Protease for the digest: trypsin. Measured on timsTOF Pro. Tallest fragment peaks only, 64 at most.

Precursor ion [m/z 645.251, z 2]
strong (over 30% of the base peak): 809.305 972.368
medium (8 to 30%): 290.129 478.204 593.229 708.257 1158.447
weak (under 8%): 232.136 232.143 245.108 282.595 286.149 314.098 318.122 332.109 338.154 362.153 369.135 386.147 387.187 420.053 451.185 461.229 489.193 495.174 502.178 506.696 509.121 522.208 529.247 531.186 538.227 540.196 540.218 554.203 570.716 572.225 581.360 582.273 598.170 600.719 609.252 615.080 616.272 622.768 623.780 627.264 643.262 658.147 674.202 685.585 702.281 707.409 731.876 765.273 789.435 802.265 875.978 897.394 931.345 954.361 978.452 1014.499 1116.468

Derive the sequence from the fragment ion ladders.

A precursor at m/z 645.251 with charge 2+ means a neutral mass of 1288.487 Da.

From the C-terminus, the y series, with water plus one proton (19.018) as its origin:
y2 232.143: +213.125 = tentatively G + R, or N + V, order unknown
y4 478.204: +246.061 = tentatively D + M, order unknown
y5 593.229: +115.025 = D
y6 708.257: +115.028 = D
y7 809.305: +101.048 = T
y8 972.368: +163.063 = Y
y9 1158.447: +186.079 = W
Last y ion to whole peptide (MH+): 131.05 = M

Sequence with mass gaps: MWYTDD(246.061 Da)(213.125 Da).

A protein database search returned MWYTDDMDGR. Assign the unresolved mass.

MD weighs 246.067, for the gap of 246.061.
GR weighs 213.123, for the gap of 213.125.
The whole peptide comes to 1288.485 Da, against 1288.487 measured.

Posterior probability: 0.99
Peak labels: y2 = 232.143 | a2 = 290.129 | TDD-18 internal = 314.098 | b2 = 318.122 | TDD internal = 332.109 | y4 = 478.204 | y9-18^2+ = 570.716 | y5 = 593.229 | y6 = 708.257 | y7 = 809.305 | y8-18 = 954.361 | y8 = 972.368 | y9 = 1158.447